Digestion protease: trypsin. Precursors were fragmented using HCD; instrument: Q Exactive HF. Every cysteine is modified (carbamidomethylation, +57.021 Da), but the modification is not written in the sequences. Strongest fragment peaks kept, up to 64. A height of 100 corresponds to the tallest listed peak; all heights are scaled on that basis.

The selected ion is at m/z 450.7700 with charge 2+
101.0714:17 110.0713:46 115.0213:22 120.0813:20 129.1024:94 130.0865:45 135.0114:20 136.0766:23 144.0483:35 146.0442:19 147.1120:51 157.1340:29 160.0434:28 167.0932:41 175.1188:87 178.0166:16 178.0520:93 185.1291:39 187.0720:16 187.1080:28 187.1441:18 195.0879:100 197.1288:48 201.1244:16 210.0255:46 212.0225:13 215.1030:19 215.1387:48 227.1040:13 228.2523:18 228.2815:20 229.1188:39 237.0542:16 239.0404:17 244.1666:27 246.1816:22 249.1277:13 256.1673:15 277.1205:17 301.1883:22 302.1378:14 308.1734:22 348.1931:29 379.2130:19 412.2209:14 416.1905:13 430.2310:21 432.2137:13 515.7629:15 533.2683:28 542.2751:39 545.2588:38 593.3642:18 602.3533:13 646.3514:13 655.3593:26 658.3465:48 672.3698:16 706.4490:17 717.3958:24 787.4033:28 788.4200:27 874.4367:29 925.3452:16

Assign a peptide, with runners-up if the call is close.
GHIAYLVK - firm, 99%

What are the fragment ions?
y1 147.1120 | y2 246.1816 | y5 593.3642 | y6 706.4490 | b2 195.0879 | b3 308.1734 | b4 379.2130 | b5 542.2751 | b6 655.3593 | y1-H2O 129.1024 | y1-NH3 130.0865 | a2 167.0932 | internal IAY 348.1931 | imm. H 110.0713 | imm. Y 136.0766

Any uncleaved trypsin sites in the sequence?
Zero.

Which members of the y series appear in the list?
y1, y2, y5 and y6.

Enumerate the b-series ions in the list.
b2, b3, b4, b5 and b6.